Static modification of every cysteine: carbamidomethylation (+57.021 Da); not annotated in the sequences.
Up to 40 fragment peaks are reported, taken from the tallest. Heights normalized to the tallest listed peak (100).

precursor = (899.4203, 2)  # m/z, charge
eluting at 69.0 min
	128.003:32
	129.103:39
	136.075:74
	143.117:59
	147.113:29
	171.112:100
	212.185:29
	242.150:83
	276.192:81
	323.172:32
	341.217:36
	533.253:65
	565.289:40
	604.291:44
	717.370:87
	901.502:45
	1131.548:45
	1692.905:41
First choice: AVAFMM(ox)DDALLAGEEAK
ID confidence: moderate
Other candidates: AVAFM(ox)MDDALLAGEEAK [very low]
The peaks do not settle the modification site.
Precursor neutral mass: 1796.826 Da
Explained peaks (first sequence): 129.10 y1-H2O, 143.12 a2, 147.11 y1, 171.11 b2, 242.15 b3, 533.25 y5, 604.29 y6, 717.37 y7, 901.50 y9, 1131.55 y11

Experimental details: Digestion: trypsin. Setup: Q Exactive, HCD.